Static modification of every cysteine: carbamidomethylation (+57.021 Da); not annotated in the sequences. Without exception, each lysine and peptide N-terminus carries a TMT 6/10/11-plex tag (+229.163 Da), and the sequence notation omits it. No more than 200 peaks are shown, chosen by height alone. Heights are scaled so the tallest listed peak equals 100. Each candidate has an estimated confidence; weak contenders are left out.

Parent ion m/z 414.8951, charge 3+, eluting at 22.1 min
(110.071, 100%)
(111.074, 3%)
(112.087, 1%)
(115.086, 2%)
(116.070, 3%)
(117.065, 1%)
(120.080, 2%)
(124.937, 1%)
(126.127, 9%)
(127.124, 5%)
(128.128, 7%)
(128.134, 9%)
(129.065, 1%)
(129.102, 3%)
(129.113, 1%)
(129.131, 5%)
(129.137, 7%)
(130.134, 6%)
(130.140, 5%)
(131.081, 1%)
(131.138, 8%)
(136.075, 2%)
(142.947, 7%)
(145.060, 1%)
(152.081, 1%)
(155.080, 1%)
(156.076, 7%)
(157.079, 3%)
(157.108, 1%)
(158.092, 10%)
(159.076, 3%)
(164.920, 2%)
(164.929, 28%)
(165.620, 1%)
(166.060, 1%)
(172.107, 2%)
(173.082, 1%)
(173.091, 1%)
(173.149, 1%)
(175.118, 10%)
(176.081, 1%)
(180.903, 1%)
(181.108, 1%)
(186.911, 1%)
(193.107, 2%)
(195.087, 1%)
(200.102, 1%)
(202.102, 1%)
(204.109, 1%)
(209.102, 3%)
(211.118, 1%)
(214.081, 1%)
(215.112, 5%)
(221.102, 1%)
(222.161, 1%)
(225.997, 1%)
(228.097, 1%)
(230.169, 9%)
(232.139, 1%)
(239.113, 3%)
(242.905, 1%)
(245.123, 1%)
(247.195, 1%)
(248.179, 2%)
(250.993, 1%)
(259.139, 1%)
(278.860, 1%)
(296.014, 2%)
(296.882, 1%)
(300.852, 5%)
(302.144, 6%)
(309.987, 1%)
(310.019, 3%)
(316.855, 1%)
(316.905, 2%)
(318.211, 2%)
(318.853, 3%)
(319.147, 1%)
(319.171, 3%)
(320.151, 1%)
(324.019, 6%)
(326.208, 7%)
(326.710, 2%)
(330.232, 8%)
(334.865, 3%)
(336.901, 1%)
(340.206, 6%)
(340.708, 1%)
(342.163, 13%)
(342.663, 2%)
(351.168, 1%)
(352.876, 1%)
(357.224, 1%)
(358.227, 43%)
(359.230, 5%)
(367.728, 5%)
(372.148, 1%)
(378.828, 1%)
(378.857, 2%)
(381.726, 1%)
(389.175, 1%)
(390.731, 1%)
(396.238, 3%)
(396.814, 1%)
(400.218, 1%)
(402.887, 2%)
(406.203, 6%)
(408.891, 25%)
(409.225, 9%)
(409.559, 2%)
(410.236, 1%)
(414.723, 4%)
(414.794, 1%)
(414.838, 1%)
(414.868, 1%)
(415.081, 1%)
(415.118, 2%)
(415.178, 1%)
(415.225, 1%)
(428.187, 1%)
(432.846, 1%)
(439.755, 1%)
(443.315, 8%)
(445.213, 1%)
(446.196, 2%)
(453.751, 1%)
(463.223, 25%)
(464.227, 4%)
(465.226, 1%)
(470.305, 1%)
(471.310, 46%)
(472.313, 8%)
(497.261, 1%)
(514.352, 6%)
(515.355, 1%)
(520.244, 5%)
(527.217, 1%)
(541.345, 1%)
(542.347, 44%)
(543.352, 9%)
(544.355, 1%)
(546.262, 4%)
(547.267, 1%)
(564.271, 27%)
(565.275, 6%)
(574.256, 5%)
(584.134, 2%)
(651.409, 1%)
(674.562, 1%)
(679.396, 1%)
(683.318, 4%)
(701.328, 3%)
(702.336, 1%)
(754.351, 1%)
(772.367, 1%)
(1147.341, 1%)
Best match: QLAHTGSSGR
Confidence: 0.99
Modifications: only the fixed ones
Precursor mass error: -3.6 ppm
Intensity explained: 75%
Bonds covered: 9 of 9
Protein's organism: Mus musculus
Precursor neutral mass: 1241.663 Da
Labelled peaks: 110.071 is Imm-H, 111.074 is Imm-H+i, 112.087 is Imm-R-17, 117.065 is int. GS-28, 126.127 is tag reporter, 127.124 is tag reporter, 128.128 is tag reporter, 128.134 is tag reporter, 129.113 is Imm-R, 129.131 is tag reporter, 129.137 is tag reporter, 130.134 is tag reporter, 130.140 is tag reporter, 131.081 is int. TG-28, 131.138 is tag reporter, 145.060 is int. GS, 157.108 is y1-18, 158.092 is y1-17, 159.076 is int. TG, 175.118 is y1, 181.108 is int. AH-28, 209.102 is int. AH, 211.118 is int. HT-28, 215.112 is y2-17, 221.102 is int. HT-18, 230.169 is tag ion, 232.139 is y2, 239.113 is int. HT, 302.144 is y3-17, 319.171 is y3, 330.232 is a1, 340.206 is b4^2, 340.708 is b4^2+i, 342.163 is y7-18^2, 342.663 is y7-18^2+i, 351.168 is y7^2, 358.227 is b1, 359.230 is b1+i, 381.726 is b5-18^2, 389.175 is y4-17, 390.731 is b5^2, 406.203 is y4, 408.891 is p-18^3, 409.225 is p-18^3+i, 409.559 is p-18^3+2i, 410.236 is b6-18^2, 443.315 is a2, 445.213 is y5-18, 446.196 is y5-17, 453.751 is b7-18^2, 463.223 is y5, 464.227 is y5+i, 465.226 is y5+2i, 471.310 is b2, 472.313 is b2+i, 514.352 is a3, 515.355 is a3+i, 542.347 is b3, 543.352 is b3+i, 544.355 is b3+2i, 546.262 is y6-18, 547.267 is y6-18+i, 564.271 is y6, 565.275 is y6+i, 683.318 is y7-18, 701.328 is y7, 702.336 is y7+i, 754.351 is y8-18, 772.367 is y8

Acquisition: In terms of species, the sample is from Mus musculus. Conditions of this sample: material: CD4+ T cell blasts; extract: streptavidin affinity purification; mixed: p110δ-AviTag vs control pull-down, unstimulated vs TCR-stimulated. The digestion used trypsin. Peptides were fragmented with HCD and the spectra were recorded on Q Exactive Plus.